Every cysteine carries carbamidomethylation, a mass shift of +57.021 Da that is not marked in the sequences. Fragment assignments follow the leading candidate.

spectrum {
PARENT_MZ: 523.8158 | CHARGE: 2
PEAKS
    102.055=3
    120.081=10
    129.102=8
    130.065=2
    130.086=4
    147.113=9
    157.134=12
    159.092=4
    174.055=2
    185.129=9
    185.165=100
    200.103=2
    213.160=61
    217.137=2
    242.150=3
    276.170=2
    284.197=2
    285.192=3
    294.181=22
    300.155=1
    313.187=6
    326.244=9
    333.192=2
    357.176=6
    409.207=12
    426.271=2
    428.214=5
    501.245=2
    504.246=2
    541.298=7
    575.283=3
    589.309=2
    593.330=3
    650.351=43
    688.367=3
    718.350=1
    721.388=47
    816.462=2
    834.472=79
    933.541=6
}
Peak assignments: 147.113 (y1); 294.181 (y2); 409.207 (y3); 593.330 (y5); 650.351 (y6); 721.388 (y7); 834.472 (y8); 933.541 (y9); 213.160 (b2); 326.244 (b3); 129.102 (y1-H2O); 130.086 (y1-NH3); 276.170 (y2-H2O); 816.462 (y8-H2O); 185.165 (a2); 157.134 (int LA-CO); 185.129 (int LA); 200.103 (int AGA); 242.150 (int LAG); 284.197 (int VLA); 300.155 (int ALD); 313.187 (int LAGA); 357.176 (int GALD); 120.081 (Imm-F)
Proposed peptides:
1. LVLAGALDFK	high, 99%
Modified residues: none; Calculated mass: 1045.6172 Da; Error: -0.1 ppm; Share of listed intensity explained: 91%; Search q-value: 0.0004; Measured neutral mass: 1045.617 Da; Order not fixed by the main ion series: A6-L7

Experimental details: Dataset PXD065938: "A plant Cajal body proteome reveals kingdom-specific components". Derived from Nicotiana benthamiana. Sample details: material: leaf; extract: streptavidin-enriched biotinylated proteins; treatment: biotin labelling; method: Q Exactive HF, top7; pooled peak list. The digestion used trypsin. The software merged each recognised isotope cluster into one peak at charge 1.